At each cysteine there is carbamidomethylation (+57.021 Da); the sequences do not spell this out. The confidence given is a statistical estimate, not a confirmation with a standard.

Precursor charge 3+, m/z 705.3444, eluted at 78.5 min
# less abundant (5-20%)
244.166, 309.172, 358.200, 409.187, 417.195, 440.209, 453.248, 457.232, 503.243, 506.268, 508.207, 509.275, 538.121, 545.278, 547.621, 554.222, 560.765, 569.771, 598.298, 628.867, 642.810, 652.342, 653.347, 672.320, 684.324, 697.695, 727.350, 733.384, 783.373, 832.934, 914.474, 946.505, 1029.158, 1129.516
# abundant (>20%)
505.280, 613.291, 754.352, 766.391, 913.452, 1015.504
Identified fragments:
* 244.166 = y2
* 409.187 = int FNF
* 417.195 = int SVET
* 457.232 = y7 2+
* 505.280 = y4
* 613.291 = y10-H2O 2+
* 652.342 = y5
* 766.391 = y6
* 913.452 = y7
* 1129.516 = y9
ID: ANSVETGLVNDTFNFFNPK
Reliability: very likely
Mods: none
Formula: C95H140N24O31
Precursor mass error: -0.1 ppm
Bonds covered: 6 of 18
Neutral mass: 2113.011 Da

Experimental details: Organism(s): Flavobacterium johnsoniae. The sample: medium: CYE medium. The proteins had been digested by trypsin. The instrument was timsTOF Pro.